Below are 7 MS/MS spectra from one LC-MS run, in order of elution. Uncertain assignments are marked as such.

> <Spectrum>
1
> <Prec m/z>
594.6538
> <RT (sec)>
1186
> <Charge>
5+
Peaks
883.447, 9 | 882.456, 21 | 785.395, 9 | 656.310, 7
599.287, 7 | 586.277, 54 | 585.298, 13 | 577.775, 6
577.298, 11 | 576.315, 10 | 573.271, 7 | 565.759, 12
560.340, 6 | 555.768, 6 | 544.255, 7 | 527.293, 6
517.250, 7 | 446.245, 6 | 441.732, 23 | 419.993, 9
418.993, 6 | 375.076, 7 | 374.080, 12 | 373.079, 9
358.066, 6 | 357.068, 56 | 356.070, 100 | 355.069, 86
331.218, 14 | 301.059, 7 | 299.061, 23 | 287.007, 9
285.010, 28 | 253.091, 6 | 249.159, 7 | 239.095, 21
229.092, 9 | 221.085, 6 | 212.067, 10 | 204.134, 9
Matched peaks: 212.067 b2-NH3, 229.092 b2, 441.732 y8++, 555.768 y10++, 599.287 y11++, 656.310 y12++, 785.395 y7, 882.456 y8
Call: NNSGYYHNSYDNNNNSNNPGSNSHRK picked at isotope +1 (60%)

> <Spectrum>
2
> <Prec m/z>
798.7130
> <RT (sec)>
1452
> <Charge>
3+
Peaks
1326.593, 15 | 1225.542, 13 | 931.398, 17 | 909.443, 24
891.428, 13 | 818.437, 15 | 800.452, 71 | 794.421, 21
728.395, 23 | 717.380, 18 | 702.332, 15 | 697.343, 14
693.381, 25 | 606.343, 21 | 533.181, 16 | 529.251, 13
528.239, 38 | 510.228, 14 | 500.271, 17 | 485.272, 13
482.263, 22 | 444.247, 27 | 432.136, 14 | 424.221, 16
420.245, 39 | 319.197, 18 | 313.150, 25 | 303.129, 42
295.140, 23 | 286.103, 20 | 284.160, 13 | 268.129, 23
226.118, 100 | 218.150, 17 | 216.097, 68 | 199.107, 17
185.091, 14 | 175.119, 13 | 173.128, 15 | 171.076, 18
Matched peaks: 218.150 y2, 319.197 y3, 420.245 y4, 606.343 y6, 693.381 y7, 794.421 y8, 891.428 y9-H2O, 909.443 y9, 1225.542 y12
Call: RTNSPQPTSLSSDNDTSSVTTAK (90%)
Modifications: none | Precursor error: -5.6 ppm | Bond coverage: 8 of 22 | Protein: Histone-lysine N-methyltransferase, H3 lysine-79 specific (DOT1, A6ZZ34) | Position in protein: 216-238 | Protein's organism: Saccharomyces cerevisiae | Order taken from the database: R1-S11, S12-N14, S18-V19, A22-K23

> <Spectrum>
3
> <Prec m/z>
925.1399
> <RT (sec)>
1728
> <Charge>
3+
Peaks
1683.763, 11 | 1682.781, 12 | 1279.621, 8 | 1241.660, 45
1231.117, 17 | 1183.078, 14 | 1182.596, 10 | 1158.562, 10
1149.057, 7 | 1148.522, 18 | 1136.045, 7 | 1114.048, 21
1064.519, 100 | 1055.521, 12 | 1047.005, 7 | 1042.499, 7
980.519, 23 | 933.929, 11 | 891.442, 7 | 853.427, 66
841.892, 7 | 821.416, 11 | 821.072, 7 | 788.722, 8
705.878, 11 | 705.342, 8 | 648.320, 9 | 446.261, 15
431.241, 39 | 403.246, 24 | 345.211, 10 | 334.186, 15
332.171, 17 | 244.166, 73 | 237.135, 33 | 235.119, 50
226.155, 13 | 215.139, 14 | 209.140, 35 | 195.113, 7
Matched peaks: 215.139 b2, 226.155 y2-H2O, 244.166 y2, 332.171 int. PPH, 334.186 int. PHV, 345.211 y3, 431.241 int. PPHV, 446.261 y4, 648.320 y6, 821.072 y22+++, 853.427 y23+++, 1055.521 y19-H2O++, 1064.519 y19++, 1114.048 y20++, 1148.522 y10, 1231.117 y22++
Call: TLPPHVPSLTNRPVDSFHESDTTPK picked at isotope +1 (90%)
Modifications: none | Bond coverage: 9 of 24 | Protein: Myosin tail region-interacting protein MTI1 (BBC1, P47068) | Position in protein: 862-886 | Protein's organism: Saccharomyces cerevisiae | Order taken from the database: T1-L2, P4-H5, P7-D15, S16-E19, S20-D21, P24-K25

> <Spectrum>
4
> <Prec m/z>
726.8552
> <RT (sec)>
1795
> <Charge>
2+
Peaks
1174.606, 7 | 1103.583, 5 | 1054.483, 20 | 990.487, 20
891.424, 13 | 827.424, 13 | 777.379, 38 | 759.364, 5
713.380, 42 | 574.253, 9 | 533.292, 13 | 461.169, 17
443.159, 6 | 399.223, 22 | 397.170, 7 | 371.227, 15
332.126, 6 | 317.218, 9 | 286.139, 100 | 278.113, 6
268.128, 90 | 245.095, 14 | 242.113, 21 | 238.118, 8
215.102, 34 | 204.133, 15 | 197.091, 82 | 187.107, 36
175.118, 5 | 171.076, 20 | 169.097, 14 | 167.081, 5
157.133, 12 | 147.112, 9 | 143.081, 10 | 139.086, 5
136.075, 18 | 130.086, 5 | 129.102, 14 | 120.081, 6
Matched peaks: 129.102 y1-H2O, 130.086 y1-NH3, 136.075 Y immonium, 147.112 y1, 187.107 a2, 197.091 b2-H2O, 204.133 y2, 215.102 b2, 245.095 int. PM[Oxidation], 268.128 b3-H2O, 278.113 int. YN, 286.139 b3, 317.218 y3, 332.126 int. PM[Oxidation]S, 371.227 a4, 399.223 b4, 461.169 int. PM[Oxidation]SE, 533.292 y5, 574.253 int. PM[Oxidation]SEI, 713.380 y7-CH4SO, 759.364 y7-H2O, 777.379 y7, 827.424 y8-CH4SO, 891.424 y8, 990.487 y9-CH4SO, 1054.483 y9, 1174.606 y11-CH4SO
Call: [Delta:H(2)C(2)]-STAIYNPM[Oxidation]SEIGK (85%)
Modifications: an acetaldehyde adduct on the N-terminus and oxidation on M8 | Precursor error: -0.5 ppm | Bond coverage: 9 of 12 | Protein: Histone-lysine N-methyltransferase, H3 lysine-79 specific (DOT1, Q04089) | Position in protein: 258-270 | Protein's organism: Saccharomyces cerevisiae | Order taken from the database: S1-T2, P7-M8, S9-E10

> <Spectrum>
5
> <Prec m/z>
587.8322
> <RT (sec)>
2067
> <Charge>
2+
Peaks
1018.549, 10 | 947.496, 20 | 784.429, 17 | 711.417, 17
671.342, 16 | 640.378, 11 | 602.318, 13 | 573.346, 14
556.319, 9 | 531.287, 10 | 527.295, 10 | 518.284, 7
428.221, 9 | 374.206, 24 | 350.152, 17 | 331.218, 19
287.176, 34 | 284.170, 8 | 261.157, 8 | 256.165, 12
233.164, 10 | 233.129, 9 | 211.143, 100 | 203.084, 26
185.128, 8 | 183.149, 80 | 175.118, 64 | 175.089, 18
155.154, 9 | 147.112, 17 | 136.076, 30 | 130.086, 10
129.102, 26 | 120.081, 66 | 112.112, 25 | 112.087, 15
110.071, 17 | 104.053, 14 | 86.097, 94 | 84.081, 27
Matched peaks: 86.097 L/I immonium, 112.087 R-NH3 immonium, 112.112 a1, 136.076 Y immonium, 175.118 y1, 183.149 a2, 211.143 b2, 287.176 y4++, 331.218 y2, 374.206 b3, 518.284 y8++, 556.319 y4-NH3, 573.346 y4, 602.318 b5, 671.342 y5-NH3, 784.429 y6-NH3, 947.496 y7-NH3
Call: [Delta:H(2)C(2)]-LAYLDLERR (90%)
Modifications: an acetaldehyde adduct on the N-terminus | Precursor error: -0.6 ppm | Bond coverage: 6 of 8 | Protein: Phospholipid:diacylglycerol acyltransferase (LRO1, P40345) | Position in protein: 288-296 | Protein's organism: Saccharomyces cerevisiae | Order taken from the database: L4-D5, L6-E7

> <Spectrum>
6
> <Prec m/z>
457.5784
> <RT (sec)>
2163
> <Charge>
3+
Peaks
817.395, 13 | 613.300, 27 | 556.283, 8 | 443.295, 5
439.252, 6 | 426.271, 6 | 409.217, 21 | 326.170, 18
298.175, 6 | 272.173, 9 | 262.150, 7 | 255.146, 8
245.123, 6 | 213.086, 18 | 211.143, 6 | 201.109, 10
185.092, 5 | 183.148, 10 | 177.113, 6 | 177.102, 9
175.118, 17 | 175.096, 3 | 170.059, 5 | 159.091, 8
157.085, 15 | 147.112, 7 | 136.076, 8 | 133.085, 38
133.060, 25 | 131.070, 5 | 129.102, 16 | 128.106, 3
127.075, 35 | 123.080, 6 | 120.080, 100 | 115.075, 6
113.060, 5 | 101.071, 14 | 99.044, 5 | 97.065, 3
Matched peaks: 101.071 Q immonium, 120.080 F immonium, 175.118 y1, 245.123 y2-NH3, 262.150 y2, 298.175 int. SPL, 409.217 y3, 426.271 b4, 556.283 y4, 613.300 y5, 817.395 y7
Call: KSPLQGFGFFSR (99%)
Modifications: none | Precursor error: -0.7 ppm | Bond coverage: 7 of 11 | Protein: RHO1 GDP-GTP exchange protein 2 (ROM2, P51862) | Position in protein: 222-233 | Protein's organism: Saccharomyces cerevisiae | Order taken from the database: K1-L4, G6-F7

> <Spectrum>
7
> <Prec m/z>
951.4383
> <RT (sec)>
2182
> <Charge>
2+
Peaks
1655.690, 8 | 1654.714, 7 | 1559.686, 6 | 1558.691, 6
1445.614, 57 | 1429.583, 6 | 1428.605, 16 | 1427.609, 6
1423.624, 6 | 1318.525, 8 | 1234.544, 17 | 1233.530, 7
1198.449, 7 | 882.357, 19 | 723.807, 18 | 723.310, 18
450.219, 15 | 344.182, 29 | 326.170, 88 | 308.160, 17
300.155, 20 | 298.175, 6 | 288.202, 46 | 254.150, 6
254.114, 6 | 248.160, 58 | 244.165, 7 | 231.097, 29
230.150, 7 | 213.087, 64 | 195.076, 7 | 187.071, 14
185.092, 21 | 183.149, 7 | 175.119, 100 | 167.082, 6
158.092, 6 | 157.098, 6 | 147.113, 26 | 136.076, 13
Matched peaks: 147.113 y1, 213.087 b2-H2O, 230.150 y2-H2O, 231.097 b2, 248.160 y2, 326.170 b3-H2O, 344.182 b3, 450.219 y4, 723.310 y13++, 723.807 y13++ iso1, 1233.530 y11, 1427.609 y13-H2O, 1445.614 y13, 1558.691 y14, 1559.686 y14 iso1, 1654.714 b15
Call: ETILPDLNASFDNSDTK, carrying a sodium ion in place of a proton (+21.982 Da) at an undetermined site (40%)

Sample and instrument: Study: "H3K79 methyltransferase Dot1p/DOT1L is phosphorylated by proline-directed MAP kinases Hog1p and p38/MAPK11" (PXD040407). Sample origin: Saccharomyces cerevisiae. Recorded for this sample: material: purified Dot1p protein (gel band). The protease here was trypsin. Tandem mass spectra were obtained on Q Exactive HF.